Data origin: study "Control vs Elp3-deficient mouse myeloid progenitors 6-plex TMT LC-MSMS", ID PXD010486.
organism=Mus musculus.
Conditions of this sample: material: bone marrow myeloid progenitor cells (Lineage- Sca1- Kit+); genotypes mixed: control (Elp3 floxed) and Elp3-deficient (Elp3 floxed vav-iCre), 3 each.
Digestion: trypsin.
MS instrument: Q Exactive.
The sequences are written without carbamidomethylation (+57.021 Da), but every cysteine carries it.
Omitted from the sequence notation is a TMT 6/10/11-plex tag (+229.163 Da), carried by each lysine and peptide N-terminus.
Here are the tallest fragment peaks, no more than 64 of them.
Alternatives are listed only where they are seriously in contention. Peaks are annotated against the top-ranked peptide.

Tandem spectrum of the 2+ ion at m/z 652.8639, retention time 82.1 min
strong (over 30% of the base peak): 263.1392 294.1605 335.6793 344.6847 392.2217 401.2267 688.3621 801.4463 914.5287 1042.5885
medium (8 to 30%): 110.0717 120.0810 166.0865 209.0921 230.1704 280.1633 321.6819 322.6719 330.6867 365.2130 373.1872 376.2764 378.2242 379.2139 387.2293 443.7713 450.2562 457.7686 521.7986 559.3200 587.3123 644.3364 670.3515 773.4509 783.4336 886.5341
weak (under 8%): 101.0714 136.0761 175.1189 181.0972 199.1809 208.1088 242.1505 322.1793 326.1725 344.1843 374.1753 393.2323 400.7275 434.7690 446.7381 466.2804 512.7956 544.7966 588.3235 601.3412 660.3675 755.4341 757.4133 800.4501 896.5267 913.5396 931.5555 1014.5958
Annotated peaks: 166.0865 [y1]; 263.1392 [y2]; 393.2323 [b1]; 450.2562 [b2]; 587.3123 [b3]; 688.3621 [b4]; 344.6847 [b4^2]; 801.4463 [b5]; 401.2267 [b5^2]; 914.5287 [b6]; 457.7686 [b6^2]; 1042.5885 [b7]; 521.7986 [b7^2]; 373.1872 [y3-18]; 374.1753 [y3-17]; 670.3515 [b4-18]; 335.6793 [b4-18^2]; 783.4336 [b5-18]; 392.2217 [b5-18^2]; 896.5267 [b6-18]; 512.7956 [b7-18^2]; 559.3200 [a3]; 660.3675 [a4]; 773.4509 [a5]; 886.5341 [a6]; 1014.5958 [a7]; 242.1505 [int(IQ)]; 101.0714 [Q immonium]; 110.0717 [H immonium]; 120.0810 [F immonium]; 136.0761 [Y immonium]; 230.1704 [cleaved tag]
First choice: YGHTLIQPF
Est. probability: 99%
Modified residues: only the fixed ones
Theoretical neutral mass: 1303.7128 Da
Mass error: +0.4 ppm
Share of listed intensity explained: 70%
Bonds covered: 8 of 8
Protein: Myeloperoxidase (Mpo, P11247)
Location: 474-482
Protein's organism: Mus musculus
Measured neutral mass: 1303.713 Da
Specificity: one end was not made by the enzyme
Order taken from the database: none